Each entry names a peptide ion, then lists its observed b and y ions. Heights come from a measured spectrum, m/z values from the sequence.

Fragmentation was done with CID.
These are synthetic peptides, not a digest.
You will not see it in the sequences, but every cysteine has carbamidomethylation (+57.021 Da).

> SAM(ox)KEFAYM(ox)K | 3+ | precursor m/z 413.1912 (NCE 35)
147.113 14 y1
159.076 212 b2
217.607 1 b4^2
229.109 34 y3^2
264.628 65 y4^2
282.128 64 b5^2
294.148 35 y2
306.112 16 b3
338.162 98 y5^2
355.663 132 b6^2
391.181 116 b7^2
434.207 19 b4
457.212 350 y3
466.731 91 y7^2
472.713 19 b8^2
528.249 287 y4
540.249 999 y8^2
546.230 23 b9^2
563.249 68 b5
575.767 129 y9^2
675.317 62 y5
710.318 38 b6
781.355 16 b7
804.360 7 y6
932.455 1 y7
944.418 3 b8

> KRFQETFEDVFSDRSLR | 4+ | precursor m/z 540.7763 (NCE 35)
175.119 24 y1
187.448 11 b4^3
188.121 1 y3^2
216.640 10 b3^2
230.462 2 b5^3
245.137 8 y6^3
264.145 2 b6^3
266.172 143 y4^2
280.669 9 b4^2
285.203 13 b2
288.203 19 y2
313.168 8 b7^3
323.685 23 y5^2
345.190 32 b5^2
356.182 21 b8^3
365.524 20 y9^3
367.201 52 y6^2
375.235 26 y3
394.524 8 b9^3
408.539 6 y10^3
427.547 9 b10^3
432.272 55 b3
440.735 242 y7^2
457.561 86 y11^3
469.248 80 b7^2
505.581 67 b12^3
531.336 48 y4
533.769 20 b8^2
534.258 2 y13^3
547.783 252 y9^2
560.330 44 b4
591.283 178 b9^2
595.957 8 b14^3
612.304 592 y10^2
624.967 29 b15^3
625.967 23 y15^3
640.817 32 b10^2
646.363 11 y5
662.662 28 b16^3
678.001 123 y16^3
685.839 999 y11^2
689.373 77 b5
714.351 32 b11^2
733.395 7 y6
736.362 385 y12^2
790.421 23 b6
800.884 101 y13^2
815.381 44 b13^2
880.464 4 y7
893.431 4 b14^2
936.947 3 b15^2
937.489 14 b7
938.447 12 y15^2
979.532 1 y8
993.489 1 b16^2
1016.498 1 y16^2
1066.532 2 b8
1094.559 1 y9
1181.559 1 b9
1223.601 1 y10
1280.627 1 b10
1427.695 1 b11
1629.754 1 b13

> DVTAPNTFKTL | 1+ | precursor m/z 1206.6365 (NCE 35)
361.245 21 y3
387.187 5 b4
484.240 3 b5
508.313 23 y4
598.283 11 b6
609.361 45 y5
699.331 56 b7
723.404 16 y6
820.456 999 y7
846.399 203 b8
891.493 285 y8
974.494 133 b9
992.541 267 y9
1075.542 701 b10
1091.609 321 y10

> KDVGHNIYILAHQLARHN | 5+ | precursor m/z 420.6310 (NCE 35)
122.568 1 b2^2
133.061 44 y1
166.424 21 y4^3
172.102 1 b3^2
204.119 3 y5^3
213.614 2 y3^2
244.129 22 b2
246.805 211 y6^3
249.133 125 y4^2
255.473 82 b7^3
269.143 129 b5^2
270.120 29 y2
292.491 168 y7^3
305.675 23 y5^2
316.170 114 y8^3
326.164 136 b6^2
343.198 7 b3
353.865 149 y9^3
369.704 95 y6^2
382.706 344 b7^2
385.217 23 b10^3
391.560 115 y10^3
400.219 85 b4
426.221 29 y3
438.233 561 y7^2
445.914 341 y11^3
454.582 35 b12^3
464.238 567 b8^2
473.752 999 y8^2
497.258 352 y4
497.269 352 b13^3
520.780 445 b9^2
521.623 481 y13^3
530.294 791 y9^2
537.278 37 b5
558.642 7 b15^3
567.310 18 y14^3
577.322 122 b10^2
586.836 728 y10^2
610.342 67 y5
610.676 67 b16^3
612.840 29 b11^2
619.339 23 y16^3
651.321 15 b6
656.362 6 b17^3
668.368 536 y11^2
681.370 9 b12^2
724.910 19 y12^2
738.401 47 y6
764.405 11 b7
781.931 43 y13^2
837.460 1 b15^2
875.459 3 y7
927.468 11 b8
928.506 4 y16^2
946.497 1 y8
1040.552 6 b9

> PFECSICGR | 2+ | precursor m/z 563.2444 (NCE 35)
175.119 22 y1
232.140 67 y2
245.128 280 b2
253.131 5 y4^2
374.171 183 b3
376.663 8 y6^2
392.171 232 y3
441.184 15 y7^2
505.255 140 y4
514.718 110 y8^2
534.202 138 b4
592.287 290 y5
621.234 45 b5
734.318 40 b6
752.318 530 y6
881.360 999 y7
894.348 35 b7
951.370 16 b8
1028.429 185 y8

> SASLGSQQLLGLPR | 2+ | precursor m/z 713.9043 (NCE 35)
246.108 19 b3
272.172 686 y2
359.193 24 b4
385.256 269 y3
416.214 18 b5
442.277 999 y4
462.785 2 y8^2
503.246 18 b6
506.301 3 y9^2
534.812 20 y10^2
555.361 321 y5
591.354 200 y11^2
631.305 41 b7
634.870 280 y12^2
668.445 149 y6
670.388 10 y13^2
759.363 46 b8
796.504 156 y7
872.447 135 b9
924.562 116 y8
985.531 325 b10
1011.595 139 y9
1042.553 148 b11
1068.616 328 y10
1155.637 520 b12
1181.700 15 y11
1252.690 10 b13
1268.732 9 y12

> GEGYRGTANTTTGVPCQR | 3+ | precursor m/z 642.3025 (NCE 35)
187.071 6 b2
232.108 1 y3^2
244.093 6 b3
280.634 127 y4^2
282.132 8 b5^2
303.178 8 y2
330.168 14 y5^2
361.167 4 b7^2
396.685 2 b8^2
407.156 7 b4
409.203 53 y7^2
459.727 33 y8^2
463.208 31 y3
504.231 50 b10^2
510.251 18 y9^2
554.755 77 b11^2
560.261 999 y4
563.257 26 b5
567.272 33 y10^2
602.791 38 y11^2
605.278 156 b12^2
620.279 101 b6
633.789 240 b13^2
653.314 9 y12^2
659.329 54 y5
681.825 10 y13^2
683.323 617 b14^2
716.351 253 y6
721.326 12 b7
731.850 9 b15^2
759.876 11 y14^2
792.363 27 b8
811.865 9 b16^2
817.398 229 y7
841.407 17 y15^2
869.918 16 y16^2
875.894 13 b17^2
906.406 23 b9
918.446 38 y8
934.439 2 y17^2
1007.454 27 b10
1019.494 5 y9
1108.502 34 b11
1133.537 1 y10
1209.549 5 b12
1266.571 7 b13
1365.639 40 b14
1518.744 1 y14

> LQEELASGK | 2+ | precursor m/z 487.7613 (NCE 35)
147.113 2 y1
204.134 11 y2
238.147 1 y5^2
242.150 296 b2
291.166 75 y3
302.669 1 y6^2
362.203 67 y4
367.190 1 y7^2
371.193 68 b3
431.219 89 y8^2
475.287 41 y5
500.235 17 b4
604.330 138 y6
613.319 19 b5
684.356 29 b6
733.373 999 y7
771.388 14 b7
828.410 6 b8
861.431 35 y8

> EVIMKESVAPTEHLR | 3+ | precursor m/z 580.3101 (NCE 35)
175.119 75 y1
213.135 13 y3^2
229.118 62 b2
277.656 22 y4^2
288.203 74 y2
301.173 699 b5^2
328.180 31 y5^2
342.202 38 b3
376.706 999 y6^2
409.210 39 b7^2
412.225 364 y7^2
425.262 142 y3
458.744 61 b8^2
461.759 38 y8^2
473.243 43 b4
494.263 55 b9^2
505.275 101 y9^2
542.789 58 b10^2
554.305 237 y4
569.796 96 y10^2
601.338 47 b5
633.844 138 y11^2
655.352 158 y5
657.834 67 b12^2
699.364 230 y12^2
726.364 46 b13^2
730.380 64 b6
752.405 943 y6
755.906 683 y13^2
782.906 53 b14^2
805.440 43 y14^2
817.412 13 b7
823.442 121 y7
916.481 127 b8
922.510 17 y8
987.518 186 b9
1009.543 2 y9
1185.618 2 b11

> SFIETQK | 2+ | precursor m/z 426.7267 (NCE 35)
147.113 10 y1
235.108 351 b2
253.134 2 y4^2
275.171 4 y2
309.676 38 y5^2
348.192 73 b3
376.219 44 y3
383.211 23 y6^2
477.234 27 b4
505.262 210 y4
578.282 8 b5
618.346 999 y5
706.341 16 b6
765.414 6 y6

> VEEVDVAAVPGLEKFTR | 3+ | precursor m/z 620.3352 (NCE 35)
212.121 12 y3^2
229.118 111 b2
276.167 21 y2
276.169 21 y4^2
358.161 93 b3
397.232 17 y6^2
423.235 29 y3
457.229 83 b4
474.269 123 y8^2
523.803 109 y9^2
551.330 50 y4
559.322 213 y10^2
572.256 93 b5
594.840 372 y11^2
644.375 89 y12^2
671.325 53 b6
680.373 55 y5
701.888 405 y13^2
742.362 86 b7
751.422 345 y14^2
793.457 59 y6
813.399 145 b8
815.944 999 y15^2
850.478 8 y7
880.465 59 y16^2
912.467 66 b9
947.531 68 y8
1009.520 24 b10
1046.599 12 y9
1066.542 10 b11
1117.636 4 y10

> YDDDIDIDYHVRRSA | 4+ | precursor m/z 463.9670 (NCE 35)
163.768 2 y4^3
167.098 3 y3^2
177.087 1 y2
242.477 16 y6^3
245.148 15 y4^2
279.098 64 b2
294.682 18 y5^2
296.831 80 y7^3
335.174 56 y8^3
363.212 42 y6^2
372.868 710 y9^3
394.124 37 b3
444.744 281 y7^2
448.905 125 y11^3
487.248 47 y12^3
489.289 8 y4
502.257 999 y8^2
507.560 31 b12^3
509.151 355 b4
525.590 462 y13^3
558.799 726 y9^2
559.594 543 b13^3
588.358 22 y5
588.604 22 b14^3
616.313 759 y10^2
622.235 234 b5
633.251 7 b10^2
672.855 61 y11^2
725.417 4 y6
730.368 41 y12^2
737.262 421 b6
760.836 1 b12^2
787.882 3 y13^2
850.346 7 b7
965.373 8 b8